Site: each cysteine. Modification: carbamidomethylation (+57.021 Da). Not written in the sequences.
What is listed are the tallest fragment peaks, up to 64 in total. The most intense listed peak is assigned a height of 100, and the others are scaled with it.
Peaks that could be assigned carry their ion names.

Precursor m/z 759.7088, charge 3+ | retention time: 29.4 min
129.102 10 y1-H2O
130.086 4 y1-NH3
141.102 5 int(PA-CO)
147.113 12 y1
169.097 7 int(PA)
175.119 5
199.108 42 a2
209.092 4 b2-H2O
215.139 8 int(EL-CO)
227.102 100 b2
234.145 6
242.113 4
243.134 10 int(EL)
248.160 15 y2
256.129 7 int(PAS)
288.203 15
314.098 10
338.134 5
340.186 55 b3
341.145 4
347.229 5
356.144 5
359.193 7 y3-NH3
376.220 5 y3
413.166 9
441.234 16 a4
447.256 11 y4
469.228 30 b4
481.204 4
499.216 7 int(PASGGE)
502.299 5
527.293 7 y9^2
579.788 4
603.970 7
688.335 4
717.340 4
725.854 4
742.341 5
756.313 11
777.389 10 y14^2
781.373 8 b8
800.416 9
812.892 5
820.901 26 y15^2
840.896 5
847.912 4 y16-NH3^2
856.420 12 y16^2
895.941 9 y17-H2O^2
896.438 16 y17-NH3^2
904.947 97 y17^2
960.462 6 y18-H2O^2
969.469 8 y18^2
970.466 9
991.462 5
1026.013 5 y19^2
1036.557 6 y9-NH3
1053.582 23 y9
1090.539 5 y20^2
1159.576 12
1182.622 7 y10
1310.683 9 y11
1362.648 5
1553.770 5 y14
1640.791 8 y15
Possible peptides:
1. PELEPASGGEQEPRPQQAQTK (99%)
PTMs: none
Explained intensity: 79%
Source protein: Synaptotagmin-like protein 1 (SYTL1, Q8IYJ3)
Precursor neutral mass: 2276.105 Da
Order not shown by the fragments: G9-E10, P13-Q17

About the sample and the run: Origin (species): Homo sapiens. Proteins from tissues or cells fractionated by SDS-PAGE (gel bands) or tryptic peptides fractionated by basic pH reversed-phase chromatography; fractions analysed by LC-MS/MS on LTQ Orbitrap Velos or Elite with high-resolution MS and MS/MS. Recorded for this sample: clinical group: histologically normal; time: adult; material: pancreas; extract: basic reversed-phase peptide fractionation; method: basic reversed-phase fractionation, LTQ Orbitrap Elite; fraction: 12. Fragmentation type: HCD.